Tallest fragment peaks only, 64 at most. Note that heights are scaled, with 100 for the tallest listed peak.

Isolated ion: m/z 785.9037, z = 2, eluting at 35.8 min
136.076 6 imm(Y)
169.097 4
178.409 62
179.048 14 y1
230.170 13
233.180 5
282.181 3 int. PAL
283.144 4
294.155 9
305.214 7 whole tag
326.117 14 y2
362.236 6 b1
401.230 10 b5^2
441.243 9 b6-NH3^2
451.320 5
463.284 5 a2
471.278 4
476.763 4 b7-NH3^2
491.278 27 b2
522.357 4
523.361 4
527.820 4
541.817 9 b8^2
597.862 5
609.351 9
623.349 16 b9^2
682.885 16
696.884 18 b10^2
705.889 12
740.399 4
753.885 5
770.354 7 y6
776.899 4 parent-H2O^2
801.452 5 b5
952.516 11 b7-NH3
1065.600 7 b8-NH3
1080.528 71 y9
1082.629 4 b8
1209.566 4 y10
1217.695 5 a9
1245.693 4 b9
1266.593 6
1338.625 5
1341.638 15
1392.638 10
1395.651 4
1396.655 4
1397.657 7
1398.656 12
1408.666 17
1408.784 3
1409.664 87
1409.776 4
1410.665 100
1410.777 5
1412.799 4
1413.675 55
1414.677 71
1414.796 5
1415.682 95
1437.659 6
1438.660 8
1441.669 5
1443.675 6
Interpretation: [TMTpro]-GEPGRPALYFC[Carbamidomethyl] (99%)
Mods: a TMTpro tag on the N-terminus and carbamidomethylation on C11 | Molecular formula: C65[13C]7H108N16[15N]2O19S | Theoretical neutral mass: 1569.7934 Da | Mass error: -0.4 ppm | Explained intensity: 28% | Backbone bonds with an ion: 6 of 10 | Neutral mass: 1569.793 Da | Peptide ends: one end was not made by the enzyme | Residues the ladder does not order: P3-R5, P6-L8

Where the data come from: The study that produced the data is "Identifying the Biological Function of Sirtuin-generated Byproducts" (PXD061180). Material from Homo sapiens was analysed. Sample conditions: strain: HCT116; material: cell lysate; extract: soluble fraction after 48-58 °C heat gradient; multiplexed treatments: water control, O-acetyl-ADP-ribose, ADP-ribose, nicotinamide, NAD, AMP (1 mM each). For digestion, trypsin was used. The fragmentation method was HCD, and the measurements were made on Orbitrap Fusion Lumos.